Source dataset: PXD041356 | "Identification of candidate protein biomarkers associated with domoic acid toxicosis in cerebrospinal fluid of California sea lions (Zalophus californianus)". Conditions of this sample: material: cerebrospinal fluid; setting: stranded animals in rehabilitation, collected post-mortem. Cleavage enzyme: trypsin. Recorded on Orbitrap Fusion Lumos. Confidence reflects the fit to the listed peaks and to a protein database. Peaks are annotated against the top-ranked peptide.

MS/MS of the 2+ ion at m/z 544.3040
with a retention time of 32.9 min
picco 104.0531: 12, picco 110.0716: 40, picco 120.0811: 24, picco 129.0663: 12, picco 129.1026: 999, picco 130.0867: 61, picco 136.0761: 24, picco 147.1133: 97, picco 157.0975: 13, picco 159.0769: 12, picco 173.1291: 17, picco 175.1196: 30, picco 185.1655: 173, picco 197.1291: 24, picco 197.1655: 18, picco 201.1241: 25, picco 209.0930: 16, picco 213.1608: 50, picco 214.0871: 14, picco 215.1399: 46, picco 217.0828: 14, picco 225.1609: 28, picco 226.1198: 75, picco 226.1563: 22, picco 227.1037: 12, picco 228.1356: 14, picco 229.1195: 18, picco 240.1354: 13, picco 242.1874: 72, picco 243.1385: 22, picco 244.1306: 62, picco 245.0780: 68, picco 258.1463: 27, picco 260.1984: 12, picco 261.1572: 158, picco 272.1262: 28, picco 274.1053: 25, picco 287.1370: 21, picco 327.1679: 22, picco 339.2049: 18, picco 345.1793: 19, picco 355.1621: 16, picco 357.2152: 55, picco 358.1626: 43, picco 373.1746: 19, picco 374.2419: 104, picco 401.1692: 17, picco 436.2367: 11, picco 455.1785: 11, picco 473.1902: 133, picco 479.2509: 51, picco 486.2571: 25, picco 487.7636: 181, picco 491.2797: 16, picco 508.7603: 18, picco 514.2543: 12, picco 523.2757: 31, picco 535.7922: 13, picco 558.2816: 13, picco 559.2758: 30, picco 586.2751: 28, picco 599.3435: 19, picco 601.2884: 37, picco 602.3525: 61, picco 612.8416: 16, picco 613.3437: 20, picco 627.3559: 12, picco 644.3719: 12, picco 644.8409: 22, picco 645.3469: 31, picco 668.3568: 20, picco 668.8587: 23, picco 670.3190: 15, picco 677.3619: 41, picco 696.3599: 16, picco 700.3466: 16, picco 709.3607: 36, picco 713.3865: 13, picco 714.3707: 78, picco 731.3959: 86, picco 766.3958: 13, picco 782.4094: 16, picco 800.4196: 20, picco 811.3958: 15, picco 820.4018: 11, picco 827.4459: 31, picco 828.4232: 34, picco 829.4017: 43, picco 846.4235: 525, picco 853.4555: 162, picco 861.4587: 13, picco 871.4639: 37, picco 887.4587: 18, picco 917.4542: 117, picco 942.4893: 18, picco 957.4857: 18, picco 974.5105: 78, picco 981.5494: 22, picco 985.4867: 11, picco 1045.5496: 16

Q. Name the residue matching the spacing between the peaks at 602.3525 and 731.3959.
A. Delta = 129.0434; match: glutamate (E) (residue mass 129.0426).

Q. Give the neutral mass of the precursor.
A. With 1.00728 as the proton mass, (m/z − 1.00728) × 2 = 1086.593 Da.

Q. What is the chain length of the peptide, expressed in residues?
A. Residues: 9.

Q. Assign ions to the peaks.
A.
ion	m/z
y1 +K	147.1133
y2 +N	261.1572
y3 +I	374.2419
y5 +LD	602.3525
y6 +E	731.3959
y7 +D	846.4235
y8 +K	974.5105
y8²⁺	487.7636
b2 +LK	242.1874
b3 +D	357.2152
b4 +E	486.2571
b5 +L	599.3435
b6 +D	714.3707
b7 +I	827.4459
y1-H2O	129.1026
y1-NH3	130.0867
y2-NH3	244.1306
y6-H2O	713.3865
y7-NH3	829.4017
y8-NH3	957.4857
y8-NH3²⁺	479.2509
b2-NH3	225.1609
b3-H2O	339.2049
b6-H2O	696.3599
prec-NH3²⁺	535.7922
internal KDE-H2O	355.1621
internal DEL	358.1626
internal KDE	373.1746
internal DELD	473.1902

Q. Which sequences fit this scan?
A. LKDELDINK, 99%

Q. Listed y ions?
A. y1, y2, y3, y5, y6, y7 and y8.

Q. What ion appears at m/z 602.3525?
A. The peak at m/z 602.3525 comes from y5, that is, the last 5 residues (LDINK), charge 1+.